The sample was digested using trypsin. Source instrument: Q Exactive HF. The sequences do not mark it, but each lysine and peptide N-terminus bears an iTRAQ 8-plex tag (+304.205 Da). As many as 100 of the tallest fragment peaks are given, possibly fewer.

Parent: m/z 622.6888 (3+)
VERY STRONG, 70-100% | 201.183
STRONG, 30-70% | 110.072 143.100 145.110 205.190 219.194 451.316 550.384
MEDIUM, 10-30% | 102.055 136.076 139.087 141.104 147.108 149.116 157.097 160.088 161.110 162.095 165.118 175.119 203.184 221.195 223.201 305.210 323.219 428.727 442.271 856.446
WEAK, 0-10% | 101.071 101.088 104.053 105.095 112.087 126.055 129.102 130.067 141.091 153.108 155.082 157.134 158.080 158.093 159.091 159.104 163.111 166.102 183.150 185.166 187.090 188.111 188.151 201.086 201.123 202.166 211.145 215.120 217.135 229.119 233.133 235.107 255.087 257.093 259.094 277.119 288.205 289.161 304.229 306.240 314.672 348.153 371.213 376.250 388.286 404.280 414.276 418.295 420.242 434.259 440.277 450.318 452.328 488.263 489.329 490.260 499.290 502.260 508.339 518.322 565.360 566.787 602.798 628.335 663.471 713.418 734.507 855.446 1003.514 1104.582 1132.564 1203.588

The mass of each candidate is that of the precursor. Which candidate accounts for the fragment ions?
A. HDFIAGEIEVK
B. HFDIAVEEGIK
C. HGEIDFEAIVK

Answer: C
The b and y ion matches total 3 for A, 2 for B and 16 for C.

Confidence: 0.99
Ions assigned: {"451.316": "y1", "550.384": "y2", "663.471": "y3", "734.507": "y4", "442.271": "b1", "499.290": "b2", "628.335": "b3", "314.672": "b3²⁺", "371.213": "b4²⁺", "856.446": "b5", "428.727": "b5²⁺", "1003.514": "b6", "502.260": "b6²⁺", "1132.564": "b7", "566.787": "b7²⁺", "1203.588": "b8", "414.276": "a1", "348.153": "internal FEA", "102.055": "E immonium", "110.072": "H immonium", "305.210": "tag ion"}